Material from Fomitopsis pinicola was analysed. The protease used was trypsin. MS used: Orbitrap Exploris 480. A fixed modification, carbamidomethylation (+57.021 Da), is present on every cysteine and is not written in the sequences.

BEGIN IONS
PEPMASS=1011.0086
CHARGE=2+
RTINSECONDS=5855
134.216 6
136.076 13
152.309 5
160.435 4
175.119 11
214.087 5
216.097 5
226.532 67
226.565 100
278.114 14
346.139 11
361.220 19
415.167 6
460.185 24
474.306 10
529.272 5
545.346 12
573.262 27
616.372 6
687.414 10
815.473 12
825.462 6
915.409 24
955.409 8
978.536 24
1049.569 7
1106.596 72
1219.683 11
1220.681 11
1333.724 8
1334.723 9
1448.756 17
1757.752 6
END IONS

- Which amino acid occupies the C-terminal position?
  Arginine, i.e. R.

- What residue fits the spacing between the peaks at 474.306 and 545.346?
  For a gap of 71.040, the match is alanine (A), with residue mass 71.037.

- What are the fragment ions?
  1106.596 y11; 573.262 b5; 915.409 b8; 978.536 y9; 460.185 b4; 361.220 y3; 1448.756 y14; 278.114 internal-YN; 136.076 Imm-Y; 815.473 y8; 545.346 y5; 346.139 b3; 1220.681 y12 M+1; 175.119 y1; 1219.683 y12; 474.306 y4; 687.414 y7; 1334.723 y13 M+1; 955.409 b9-NH3; 1333.724 y13; 1049.569 y10; 616.372 y6

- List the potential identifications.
  [Gln->pyro-Glu]-QAYNLDNLGAYQAAALSVR
How sure: 0.99

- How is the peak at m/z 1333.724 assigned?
  m/z 1333.724 corresponds to y13, i.e. the last 13 residues (NLGAYQAAALSVR), charge 1+.

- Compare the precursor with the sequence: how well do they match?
  The calculated m/z comes out at 1011.0080, for an error of +0.6 ppm.